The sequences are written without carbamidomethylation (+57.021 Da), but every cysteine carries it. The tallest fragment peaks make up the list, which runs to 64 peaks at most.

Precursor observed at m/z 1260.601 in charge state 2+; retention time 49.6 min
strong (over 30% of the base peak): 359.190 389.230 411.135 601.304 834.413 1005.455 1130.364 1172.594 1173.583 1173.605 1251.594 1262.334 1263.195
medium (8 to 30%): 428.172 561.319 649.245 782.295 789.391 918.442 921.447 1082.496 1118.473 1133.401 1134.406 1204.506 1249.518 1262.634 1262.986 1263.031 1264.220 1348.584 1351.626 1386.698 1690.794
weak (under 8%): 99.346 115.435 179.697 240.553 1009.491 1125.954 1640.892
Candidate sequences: {"STGIEISTESEDVPQLSGETAIEK": 0.90}
Modifications: none | Theoretical neutral mass: 2519.2126 Da | Intensity explained: 53%
Fragment assignments: 359.190 b4; 389.230 y3; 561.319 y5; 601.304 b6; 789.391 b8; 834.413 y8; 918.442 b9; 1005.455 b10; 1172.594 y11; 1173.605 y11 iso1; 1249.518 b12; 1251.594 p-H2O²⁺; 1348.584 b13; 1386.698 y13

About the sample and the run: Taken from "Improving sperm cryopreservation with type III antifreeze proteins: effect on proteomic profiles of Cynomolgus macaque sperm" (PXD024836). Experimental condition: organism: Macaca fascicularis; material: sperm. The protease used was trypsin. Instrument: timsTOF Pro.